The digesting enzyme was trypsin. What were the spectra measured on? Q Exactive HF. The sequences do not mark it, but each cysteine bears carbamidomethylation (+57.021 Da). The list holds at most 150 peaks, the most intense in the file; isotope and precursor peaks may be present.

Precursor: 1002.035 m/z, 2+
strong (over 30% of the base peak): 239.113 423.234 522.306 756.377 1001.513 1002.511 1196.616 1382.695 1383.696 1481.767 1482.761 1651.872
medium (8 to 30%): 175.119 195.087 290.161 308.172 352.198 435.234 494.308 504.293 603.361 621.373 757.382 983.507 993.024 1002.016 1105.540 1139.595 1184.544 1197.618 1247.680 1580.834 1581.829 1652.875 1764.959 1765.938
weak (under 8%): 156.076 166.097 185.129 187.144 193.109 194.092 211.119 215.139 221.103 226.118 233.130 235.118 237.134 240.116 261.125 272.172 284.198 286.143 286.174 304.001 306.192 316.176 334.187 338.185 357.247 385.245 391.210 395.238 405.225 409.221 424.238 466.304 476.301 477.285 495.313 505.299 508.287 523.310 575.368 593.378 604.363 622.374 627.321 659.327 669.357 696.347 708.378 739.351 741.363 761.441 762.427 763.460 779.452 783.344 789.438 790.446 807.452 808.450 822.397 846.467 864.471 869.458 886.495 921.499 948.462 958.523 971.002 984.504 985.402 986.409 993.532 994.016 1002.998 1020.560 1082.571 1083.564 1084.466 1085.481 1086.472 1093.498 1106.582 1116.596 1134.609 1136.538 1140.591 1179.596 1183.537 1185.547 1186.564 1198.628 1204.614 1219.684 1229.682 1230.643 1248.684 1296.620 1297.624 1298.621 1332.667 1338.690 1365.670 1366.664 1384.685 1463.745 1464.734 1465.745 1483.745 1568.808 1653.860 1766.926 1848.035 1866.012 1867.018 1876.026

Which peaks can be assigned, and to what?
1382.695 y(12), 1481.767 y(13), 1196.616 y(11), 756.377 y(6), 239.113 b(2), 1383.696 y(12) 13C, 522.306 b(5), 1482.761 y(13) 13C, 423.234 b(4), 1651.872 y(15), 621.373 b(6), 1764.959 y(16), 1580.834 y(14), 1197.618 y(11) 13C, 1652.875 y(15) 13C, 1139.595 y(10), 1581.829 y(14) 13C, 504.293 b(5)-H2O, 352.198 b(3), 603.361 b(6)-H2O, 757.382 y(6) 13C, 494.308 a(5), 435.234 y(3), 983.507 y(8), 993.024 precursor-H2O^2, 1247.680 b(12), 175.119 y(1), 993.532 precursor-H2O^2 13C, 405.225 b(4)-H2O, 286.174 int(TIA), 984.504 y(8) 13C, 1140.591 y(10) 13C, 334.187 b(3)-H2O, 593.378 a(6), 869.458 y(7), 807.452 b(7), 739.351 y(6)-NH3, 1866.012 y(17), 1134.609 b(11), 789.438 b(7)-H2O, 523.310 b(5) 13C, 385.245 int(TIAV), 221.103 b(2)-H2O, 211.119 a(2), 424.238 b(4) 13C, 864.471 b(8), 779.452 a(7), 1365.670 y(12)-NH3, 1867.018 y(17) 13C, 1248.684 b(12) 13C, 622.374 b(6) 13C, 1082.571 y(9), 1229.682 b(12)-H2O, 1198.628 y(11) 13C2, 1464.734 y(13)-NH3, 1020.560 b(10), 604.363 b(6)-H2O 13C, 395.238 a(4), 338.185 y(2), 240.116 b(2) 13C, 659.327 y(5), 284.198 int(IAV), 1179.596 y(11)-NH3, 215.139 int(TI), 495.313 a(5) 13C, 808.450 b(7) 13C, 233.130 int(PY-CO), 846.467 b(8)-H2O, 790.446 b(7)-H2O 13C, 187.144 int(TI-CO), 1463.745 y(13)-H2O, 185.129 int(IA), 505.299 b(5)-H2O 13C, 1116.596 b(11)-H2O, 921.499 b(9), 235.118 int(PH), 1465.745 y(13)-NH3 13C, 261.125 int(PY), 1366.664 y(12)-NH3 13C

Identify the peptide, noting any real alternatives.
HTIAVVWGGVNIPHSPYR (confident, 99%)

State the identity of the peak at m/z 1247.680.
Peak at m/z 1247.680, assigned b(12): the first 12 residues (HTIAVVWGGVNI), charge 1+.